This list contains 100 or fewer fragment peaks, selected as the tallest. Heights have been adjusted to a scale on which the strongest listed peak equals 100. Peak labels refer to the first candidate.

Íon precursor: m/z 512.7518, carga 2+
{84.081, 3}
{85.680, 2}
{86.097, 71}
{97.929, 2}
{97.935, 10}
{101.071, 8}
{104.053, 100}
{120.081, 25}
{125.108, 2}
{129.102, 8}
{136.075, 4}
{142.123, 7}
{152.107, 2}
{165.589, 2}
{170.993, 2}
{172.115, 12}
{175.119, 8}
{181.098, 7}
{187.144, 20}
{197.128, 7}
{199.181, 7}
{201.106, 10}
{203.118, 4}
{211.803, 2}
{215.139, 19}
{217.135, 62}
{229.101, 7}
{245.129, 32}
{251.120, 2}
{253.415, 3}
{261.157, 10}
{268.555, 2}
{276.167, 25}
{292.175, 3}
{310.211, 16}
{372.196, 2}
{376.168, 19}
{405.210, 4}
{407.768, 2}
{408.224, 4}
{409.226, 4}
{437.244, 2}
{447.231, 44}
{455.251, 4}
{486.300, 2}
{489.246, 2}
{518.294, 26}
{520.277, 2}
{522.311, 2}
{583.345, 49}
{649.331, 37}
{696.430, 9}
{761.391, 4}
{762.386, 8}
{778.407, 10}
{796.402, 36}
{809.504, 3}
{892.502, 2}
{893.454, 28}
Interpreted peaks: 175.119 = y1; 276.167 = y2; 405.210 = y3; 518.294 = y4; 649.331 = y5; 796.402 = y6; 893.454 = y7; 447.231 = y7^2; 229.101 = b2; 376.168 = b3; 201.106 = a2; 217.135 = internal-PF-28; 245.129 = internal-PF; 86.097 = imm(L/I); 104.053 = imm(M); 120.081 = imm(F)
Leading candidate: MPFMLETR (confidence 99%)
PTMs: none; Theoretical neutral mass: 1023.4882 Da; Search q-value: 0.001; Observed mass: 1023.489 Da; Specificity: one end was not made by the enzyme; Residues whose order the peaks leave open: none

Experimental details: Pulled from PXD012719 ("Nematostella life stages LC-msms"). The sample is from Nematostella vectensis. Protease: trypsin. Instrument: Q Exactive; fragmentation: HCD.